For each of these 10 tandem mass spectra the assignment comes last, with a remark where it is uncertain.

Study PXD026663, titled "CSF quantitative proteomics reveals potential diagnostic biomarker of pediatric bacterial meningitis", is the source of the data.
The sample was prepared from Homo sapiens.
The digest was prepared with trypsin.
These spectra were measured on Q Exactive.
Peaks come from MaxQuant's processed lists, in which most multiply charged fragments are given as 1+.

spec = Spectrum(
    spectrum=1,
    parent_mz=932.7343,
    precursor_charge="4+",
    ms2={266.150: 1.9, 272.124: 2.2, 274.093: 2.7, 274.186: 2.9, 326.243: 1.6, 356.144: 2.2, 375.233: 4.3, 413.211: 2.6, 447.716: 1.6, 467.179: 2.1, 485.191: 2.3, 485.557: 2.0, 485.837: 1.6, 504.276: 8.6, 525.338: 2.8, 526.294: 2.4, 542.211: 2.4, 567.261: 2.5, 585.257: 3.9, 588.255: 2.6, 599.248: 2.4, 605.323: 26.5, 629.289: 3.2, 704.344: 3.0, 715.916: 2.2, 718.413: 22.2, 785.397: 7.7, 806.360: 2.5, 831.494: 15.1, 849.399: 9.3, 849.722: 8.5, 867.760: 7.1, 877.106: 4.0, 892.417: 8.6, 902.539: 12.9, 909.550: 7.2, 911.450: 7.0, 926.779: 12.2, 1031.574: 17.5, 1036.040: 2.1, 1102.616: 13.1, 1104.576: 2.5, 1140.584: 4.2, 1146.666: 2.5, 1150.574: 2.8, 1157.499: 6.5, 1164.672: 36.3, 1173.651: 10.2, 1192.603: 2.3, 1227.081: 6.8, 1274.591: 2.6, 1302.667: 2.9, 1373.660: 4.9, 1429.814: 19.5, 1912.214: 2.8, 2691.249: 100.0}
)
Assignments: 274.186 y2 +VR | 375.233 y3 +T | 504.276 y4 +E | 605.323 y5 +T | 718.413 y6 +L | 831.494 y7 +L | 902.539 y8 +A | 1031.574 y9 +E | 1102.616 y10 +A | 1173.651 y11 +A | 1302.667 y12 +E | 326.243 b3 +VLL | 525.338 b5 +QA | 909.550 b8 +LDR | 1164.672 b11 +PAS | 1429.814 b14 +PPA | 1036.040 b21^2 | 849.399 y16-NH3^2 | 1146.666 b11-H2O | 1140.584 b23-NH3^2 | 266.150 int(PPA) | 272.124 int(EAA) | 356.144 int(PEE)
Top hit: VLLQALDRPASPPAPSGSQQGPEEEAAEALLTETVR
Certainty: 90%
Close rivals: -
Mods: none | Chemical formula: C160H263N45O57 | Intensity explained: 50% | Taxon: Homo sapiens | Precursor neutral mass: 3726.908 Da | Cleavage: one end was not made by the enzyme

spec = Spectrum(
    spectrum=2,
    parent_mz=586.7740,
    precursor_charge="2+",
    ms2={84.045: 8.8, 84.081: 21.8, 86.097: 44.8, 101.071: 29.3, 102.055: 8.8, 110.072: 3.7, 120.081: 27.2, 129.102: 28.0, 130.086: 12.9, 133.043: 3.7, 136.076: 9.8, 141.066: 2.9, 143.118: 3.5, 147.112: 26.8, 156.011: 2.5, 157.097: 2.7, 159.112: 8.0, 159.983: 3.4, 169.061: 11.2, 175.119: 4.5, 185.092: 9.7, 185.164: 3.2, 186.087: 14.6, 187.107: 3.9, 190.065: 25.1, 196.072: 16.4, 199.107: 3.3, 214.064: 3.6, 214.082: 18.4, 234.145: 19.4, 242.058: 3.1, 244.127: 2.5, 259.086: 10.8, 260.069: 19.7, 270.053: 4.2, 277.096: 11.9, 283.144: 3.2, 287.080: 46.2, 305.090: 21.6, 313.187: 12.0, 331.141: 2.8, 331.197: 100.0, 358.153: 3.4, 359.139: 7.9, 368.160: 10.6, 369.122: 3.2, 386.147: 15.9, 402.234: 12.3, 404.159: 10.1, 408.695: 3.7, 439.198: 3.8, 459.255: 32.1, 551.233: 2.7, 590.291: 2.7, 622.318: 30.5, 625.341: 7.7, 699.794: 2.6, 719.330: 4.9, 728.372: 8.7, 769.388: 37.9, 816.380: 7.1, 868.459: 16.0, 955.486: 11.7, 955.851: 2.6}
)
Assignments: 147.112 y1 +K | 234.145 y2 +S | 331.197 y3 +P | 402.234 y4 +A | 459.255 y5 +G | 622.318 y6 +Y | 769.388 y7 +F | 868.459 y8 +V | 955.486 y9 +S | 305.090 b2 +(+57.02)-C(+57.02)S | 404.159 b3 +V | 551.233 b4 +F | 129.102 y1-H2O | 130.086 y1-NH3 | 313.187 y3-H2O | 287.080 b2-H2O | 386.147 b3-H2O | 190.065 a1 | 277.096 a2 | 157.097 int(PS-CO) | 159.112 int(SV-CO) | 185.092 int(PS) | 187.107 int(SV) | 368.160 int(FYG) | 439.198 int(FYGA) | 84.081 imm. K-NH3 | 120.081 imm. F | 133.043 imm. C(cam) | 136.076 imm. Y
Top hit: (+57.02)-C(+57.02)SVFYGAPSK
Certainty: 90%
Close rivals: -
Mods: carbamidomethylation on the N-terminus and carbamidomethylation on C1 | Chemical formula: C52H77N13O16S | Intensity explained: 67% | Precursor neutral mass: 1171.533 Da

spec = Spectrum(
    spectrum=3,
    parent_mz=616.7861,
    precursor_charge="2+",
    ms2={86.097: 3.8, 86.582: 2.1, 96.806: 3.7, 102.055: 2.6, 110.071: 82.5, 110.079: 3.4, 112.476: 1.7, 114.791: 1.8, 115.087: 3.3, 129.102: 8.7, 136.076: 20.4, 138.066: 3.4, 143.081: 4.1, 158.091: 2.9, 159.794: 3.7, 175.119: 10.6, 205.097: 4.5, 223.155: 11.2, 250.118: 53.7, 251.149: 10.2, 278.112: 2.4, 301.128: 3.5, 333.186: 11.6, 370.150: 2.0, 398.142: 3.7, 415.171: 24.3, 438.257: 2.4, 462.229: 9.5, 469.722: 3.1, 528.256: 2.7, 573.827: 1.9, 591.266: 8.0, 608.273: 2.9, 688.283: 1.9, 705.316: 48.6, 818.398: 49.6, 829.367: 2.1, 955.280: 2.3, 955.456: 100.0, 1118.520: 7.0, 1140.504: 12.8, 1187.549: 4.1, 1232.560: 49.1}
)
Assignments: 175.119 y1 +R | 333.186 y3 +GT | 462.229 y4 +E | 591.266 y5 +E | 705.316 y6 +N | 818.398 y7 +L | 955.456 y8 +H | 1118.520 y9 +Y | 278.112 b2 +(+57.02)-GY | 415.171 b3 +H | 528.256 b4 +L | 158.091 y1-NH3 | 688.283 y6-NH3 | 469.722 y8-NH3^2 | 250.118 a2 | 608.273 parent-NH3^2 | 1232.560 parent | 223.155 int(HL-CO) | 251.149 int(HL) | 301.128 int(YH) | 86.097 imm. L/I | 102.055 imm. E | 110.071 imm. H | 136.076 imm. Y
Top hit: (+57.02)-GYHLNEEGTR
Certainty: 85%
Close rivals: none of these, 15%
Mods: carbamidomethylation on the N-terminus | Chemical formula: C51H77N17O19 | Intensity explained: 88% | Taxon: Homo sapiens | Precursor neutral mass: 1231.558 Da

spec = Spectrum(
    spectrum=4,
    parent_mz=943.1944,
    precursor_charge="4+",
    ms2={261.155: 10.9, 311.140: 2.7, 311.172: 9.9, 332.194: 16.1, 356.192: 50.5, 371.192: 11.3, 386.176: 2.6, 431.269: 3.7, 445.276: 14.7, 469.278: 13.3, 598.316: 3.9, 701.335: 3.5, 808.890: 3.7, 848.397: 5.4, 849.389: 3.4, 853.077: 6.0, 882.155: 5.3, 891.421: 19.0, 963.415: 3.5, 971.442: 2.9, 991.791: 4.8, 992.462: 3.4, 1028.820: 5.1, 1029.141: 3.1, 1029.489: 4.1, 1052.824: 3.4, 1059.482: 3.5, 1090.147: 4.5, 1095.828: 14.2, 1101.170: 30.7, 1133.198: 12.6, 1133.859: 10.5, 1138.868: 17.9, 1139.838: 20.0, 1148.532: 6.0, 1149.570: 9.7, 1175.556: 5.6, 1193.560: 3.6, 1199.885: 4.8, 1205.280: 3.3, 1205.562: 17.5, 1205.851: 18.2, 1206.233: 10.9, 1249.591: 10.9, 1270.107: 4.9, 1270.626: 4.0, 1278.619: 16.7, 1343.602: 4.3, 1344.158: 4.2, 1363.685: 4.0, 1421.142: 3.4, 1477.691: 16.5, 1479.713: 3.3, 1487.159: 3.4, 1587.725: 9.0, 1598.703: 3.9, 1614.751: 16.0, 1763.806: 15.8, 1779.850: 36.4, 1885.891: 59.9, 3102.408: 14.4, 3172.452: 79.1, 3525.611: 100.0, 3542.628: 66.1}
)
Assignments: 261.155 y2 +NK | 332.194 y3 +A | 445.276 y4 +I | 848.397 y7 +C(+57.02)QD | 963.415 y8 +D | 1148.532 y10 +GK | 1249.591 y11 +T | 1477.691 y13 +DI | 1614.751 y14 +H | 1278.619 y22^2 | 1487.159 y25^2 +C(+57.02)QE | 991.791 y25^3 | 3172.452 y27 +AQ | 1101.170 y28^3 +E | 1138.868 y29^3 +L | 3542.628 y30 +Q | 356.192 b3 +(+57.02)-VAQ | 469.278 b4 +L | 598.316 b5 +E | 1270.107 y22-NH3^2 | 3525.611 y30-NH3 | 371.192 int(QLE)
Top hit: (+57.02)-VAQLEAQC(+57.02)QEPC(+57.02)KDTVQIHDITGKDC(+57.02)QDIANK
Certainty: 35%
Close rivals: none of these, 65%
Precursor neutral mass: 3768.748 Da

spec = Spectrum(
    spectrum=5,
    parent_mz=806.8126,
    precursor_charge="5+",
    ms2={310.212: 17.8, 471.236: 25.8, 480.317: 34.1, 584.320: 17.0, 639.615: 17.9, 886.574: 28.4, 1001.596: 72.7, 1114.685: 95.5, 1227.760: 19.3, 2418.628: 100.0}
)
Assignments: 886.574 y9 | 1001.596 y10 +N(+0.98) | 1114.685 y11 +L | 1227.760 y12 +I | 471.236 b4 | 584.320 b5 +L
Top hit: SFVHLEPM(+15.99)SHELPC(+57.02)GHTQTVQAHYILN(+0.98)GGTLLGLKK
Certainty: 35%
Close rivals: SFVHLEP(+15.99)MSHELPC(+57.02)GHTQTVQAHYILN(+0.98)GGTLLGLKK, 10%; SFVHLEPMSHELP(+15.99)C(+57.02)GHTQTVQAHYILN(+0.98)GGTLLGLKK, 10%; none of these, 45%
The peaks do not settle the modification site.
Precursor neutral mass: 4029.027 Da

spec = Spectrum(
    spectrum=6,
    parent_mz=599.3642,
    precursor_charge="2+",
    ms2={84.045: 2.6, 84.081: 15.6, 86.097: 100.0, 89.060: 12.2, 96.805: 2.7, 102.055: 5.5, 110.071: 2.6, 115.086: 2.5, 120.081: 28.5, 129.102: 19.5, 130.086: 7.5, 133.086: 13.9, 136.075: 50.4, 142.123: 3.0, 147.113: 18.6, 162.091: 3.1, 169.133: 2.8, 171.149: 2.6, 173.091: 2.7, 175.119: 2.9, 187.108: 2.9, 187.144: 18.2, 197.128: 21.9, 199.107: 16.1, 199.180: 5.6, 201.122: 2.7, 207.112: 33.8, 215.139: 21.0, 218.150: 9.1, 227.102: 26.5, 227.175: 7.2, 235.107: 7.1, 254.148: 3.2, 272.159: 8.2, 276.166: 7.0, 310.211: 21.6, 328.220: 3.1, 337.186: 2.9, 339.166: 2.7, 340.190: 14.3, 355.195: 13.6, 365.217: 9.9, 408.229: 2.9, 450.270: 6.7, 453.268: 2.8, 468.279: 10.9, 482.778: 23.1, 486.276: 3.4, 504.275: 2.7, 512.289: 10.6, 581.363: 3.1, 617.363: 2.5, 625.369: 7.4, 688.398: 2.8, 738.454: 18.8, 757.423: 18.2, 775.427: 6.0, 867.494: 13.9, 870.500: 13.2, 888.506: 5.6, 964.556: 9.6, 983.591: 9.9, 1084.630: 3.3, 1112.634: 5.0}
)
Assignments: 175.119 y1 +R | 276.166 y2 +T | 504.275 y4 +VE | 617.363 y5 +L | 688.398 y6 +A | 757.423 y7 +S(-18.01) | 870.500 y8 +L | 983.591 y9 +L | 1084.630 y10 +T | 215.139 b2 +IT | 328.220 b3 +L | 581.363 b6 +LS(-18.01)A | 197.128 b2-H2O | 310.211 b3-H2O | 187.144 a2 | 254.148 int(LS(-18.01)A) | 84.045 imm. E-H2O | 86.097 imm. L/I | 102.055 imm. E
Top hit: ITLLS(-18.01)ALVETR
Certainty: 90%
Close rivals: -
Mods: dehydration on S5 | Chemical formula: C54H96N14O16 | Intensity explained: 36% | Taxon: Homo sapiens | Precursor neutral mass: 1196.714 Da

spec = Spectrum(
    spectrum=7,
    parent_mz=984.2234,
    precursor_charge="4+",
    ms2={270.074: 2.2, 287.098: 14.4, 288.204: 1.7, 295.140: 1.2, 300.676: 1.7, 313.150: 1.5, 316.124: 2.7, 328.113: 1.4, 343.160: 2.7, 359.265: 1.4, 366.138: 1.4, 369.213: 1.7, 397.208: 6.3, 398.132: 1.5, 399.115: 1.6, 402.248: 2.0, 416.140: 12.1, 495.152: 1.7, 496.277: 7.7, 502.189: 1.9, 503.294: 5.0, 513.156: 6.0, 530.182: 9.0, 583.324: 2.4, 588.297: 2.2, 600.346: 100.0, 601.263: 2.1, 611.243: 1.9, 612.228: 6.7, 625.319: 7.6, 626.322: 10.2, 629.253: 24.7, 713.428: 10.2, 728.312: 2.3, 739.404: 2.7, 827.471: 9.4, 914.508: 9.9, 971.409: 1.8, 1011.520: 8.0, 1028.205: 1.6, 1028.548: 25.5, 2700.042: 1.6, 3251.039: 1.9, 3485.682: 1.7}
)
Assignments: 288.204 y2 +LR | 402.248 y3 +N | 503.294 y4 +T | 600.346 y5 +P | 300.676 y5^2 | 713.428 y6 +I | 827.471 y7 +N | 914.508 y8 +S | 1028.548 y9 +N | 287.098 b2 +(+57.02)-DN | 416.140 b3 +E | 530.182 b4 +N | 629.253 b5 +V | 728.312 b6 +V | 971.409 b8 +NE | 583.324 y5-NH3 | 1011.520 y9-NH3 | 270.074 b2-NH3 | 398.132 b3-H2O | 399.115 b3-NH3 | 513.156 b4-NH3 | 611.243 b5-H2O | 612.228 b5-NH3 | 502.189 a4 | 295.140 int(PTN-H2O) | 313.150 int(PTN) | 316.124 int(NSN) | 343.160 int(ENV)
Top hit: (+57.02)-DNENVVNEYSSELEKHQLYIDETVNSNIPTNLR
Certainty: 35%
Close rivals: none of these, 65%
Precursor neutral mass: 3932.864 Da

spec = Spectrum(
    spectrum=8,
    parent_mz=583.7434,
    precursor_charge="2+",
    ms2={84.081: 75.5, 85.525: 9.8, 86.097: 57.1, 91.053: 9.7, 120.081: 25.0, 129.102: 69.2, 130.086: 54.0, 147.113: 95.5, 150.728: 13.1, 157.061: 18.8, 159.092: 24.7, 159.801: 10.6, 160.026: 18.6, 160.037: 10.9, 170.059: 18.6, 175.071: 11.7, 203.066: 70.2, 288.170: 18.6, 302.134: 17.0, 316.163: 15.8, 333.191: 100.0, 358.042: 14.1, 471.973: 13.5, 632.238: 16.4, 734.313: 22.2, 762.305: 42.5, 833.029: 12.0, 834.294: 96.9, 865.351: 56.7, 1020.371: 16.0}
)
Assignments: 147.113 y1 +K | 333.191 y2 +W | 734.313 y5 +YTD(+21.98) | 865.351 y6 +M | 203.066 b2 +SD | 302.134 b3 +V | 834.294 b7 | 1020.371 b8 +W | 129.102 y1-H2O | 130.086 y1-NH3 | 316.163 y2-NH3 | 175.071 a2 | 84.081 imm. K-NH3 | 159.092 imm. W
Top hit: SDVMYTDWK with a sodium ion in place of a proton (+21.982 Da); the site is not settled
Certainty: 90%
Close rivals: -
Taxon: Homo sapiens | Precursor neutral mass: 1165.472 Da

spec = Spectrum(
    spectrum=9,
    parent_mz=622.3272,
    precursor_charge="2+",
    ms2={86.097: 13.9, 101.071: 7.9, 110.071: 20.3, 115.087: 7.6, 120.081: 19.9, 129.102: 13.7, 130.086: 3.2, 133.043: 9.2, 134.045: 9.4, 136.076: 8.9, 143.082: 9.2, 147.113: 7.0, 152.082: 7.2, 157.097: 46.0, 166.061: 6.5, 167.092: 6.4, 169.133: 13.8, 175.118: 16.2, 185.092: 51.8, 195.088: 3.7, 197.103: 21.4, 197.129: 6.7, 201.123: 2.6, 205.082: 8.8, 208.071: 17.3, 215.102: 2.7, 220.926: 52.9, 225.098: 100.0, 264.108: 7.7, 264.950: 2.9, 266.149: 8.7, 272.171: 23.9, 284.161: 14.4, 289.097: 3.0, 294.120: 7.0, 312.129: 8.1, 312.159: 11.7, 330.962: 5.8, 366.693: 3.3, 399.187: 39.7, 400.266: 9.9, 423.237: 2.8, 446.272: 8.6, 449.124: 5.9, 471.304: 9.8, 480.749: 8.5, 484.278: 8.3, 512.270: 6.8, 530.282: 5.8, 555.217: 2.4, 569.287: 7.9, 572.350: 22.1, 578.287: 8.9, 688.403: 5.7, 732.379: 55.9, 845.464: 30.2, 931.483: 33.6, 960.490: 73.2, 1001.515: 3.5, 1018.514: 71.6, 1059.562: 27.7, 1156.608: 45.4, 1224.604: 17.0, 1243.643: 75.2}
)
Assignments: 175.118 y1 +R | 272.171 y2 +P | 400.266 y3 +K | 471.304 y4 +A | 572.350 y5 +T | 732.379 y6 +C(+57.02) | 366.693 y6^2 | 845.464 y7 +I | 423.237 y7^2 | 960.490 y8 +D | 480.749 y8^2 | 1059.562 y9 +V | 530.282 y9^2 | 1156.608 y10 +P | 185.092 b2 +SP | 284.161 b3 +V | 399.187 b4 +D | 512.270 b5 +I | 266.149 b3-H2O | 157.097 a2 | 484.278 a5 | 1243.643 parent | 169.133 int(PV-CO) | 197.129 int(PV) | 215.102 int(VD) | 86.097 imm. L/I | 133.043 imm. C(cam)
Top hit: SPVDIC(+57.02)TAKPR
Certainty: 99%
Close rivals: -
Mods: carbamidomethylation on C6 | Chemical formula: C52H90N16O17S | Intensity explained: 54% | Taxon: Homo sapiens | Precursor neutral mass: 1242.640 Da | Cleavage: one end was not made by the enzyme

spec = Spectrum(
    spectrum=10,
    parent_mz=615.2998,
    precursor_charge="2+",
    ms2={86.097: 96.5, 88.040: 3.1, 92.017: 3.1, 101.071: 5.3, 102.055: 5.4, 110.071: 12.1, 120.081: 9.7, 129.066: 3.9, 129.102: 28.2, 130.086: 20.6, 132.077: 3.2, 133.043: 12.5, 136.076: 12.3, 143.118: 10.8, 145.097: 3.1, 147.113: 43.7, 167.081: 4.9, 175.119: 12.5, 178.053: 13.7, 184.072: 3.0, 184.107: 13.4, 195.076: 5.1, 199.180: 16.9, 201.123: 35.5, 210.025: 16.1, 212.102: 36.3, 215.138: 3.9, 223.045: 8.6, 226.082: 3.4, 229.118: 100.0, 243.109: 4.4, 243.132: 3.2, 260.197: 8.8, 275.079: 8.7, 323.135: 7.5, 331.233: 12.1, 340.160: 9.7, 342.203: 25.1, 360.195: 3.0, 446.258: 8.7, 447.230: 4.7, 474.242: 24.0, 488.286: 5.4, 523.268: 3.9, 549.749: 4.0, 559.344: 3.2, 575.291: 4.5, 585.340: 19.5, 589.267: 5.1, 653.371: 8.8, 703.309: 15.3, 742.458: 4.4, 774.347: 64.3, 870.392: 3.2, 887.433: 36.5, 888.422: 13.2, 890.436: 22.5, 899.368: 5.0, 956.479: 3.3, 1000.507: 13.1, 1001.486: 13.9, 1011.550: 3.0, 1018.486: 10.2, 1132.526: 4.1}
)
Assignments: 147.113 y1 +K | 260.197 y2 +I | 331.233 y3 +A | 446.258 y4 +D | 559.344 y5 +L | 890.436 y8 +GC(+57.02)N | 1018.486 y9 +Q | 1132.526 y10 +N | 212.102 b2 +PN | 340.160 b3 +Q | 899.368 b8 | 129.102 y1-H2O | 130.086 y1-NH3 | 195.076 b2-NH3 | 323.135 b3-NH3 | 184.107 a2 | 86.097 imm. L/I | 88.040 imm. D | 101.071 imm. Q | 133.043 imm. C(cam)
Top hit: PNQGC(+57.02)NLDAIK
Certainty: 99%
Close rivals: -
Mods: carbamidomethylation on C5 | Chemical formula: C50H84N16O18S | Intensity explained: 38% | Taxon: Homo sapiens | Precursor neutral mass: 1228.585 Da | Cleavage: one end was not made by the enzyme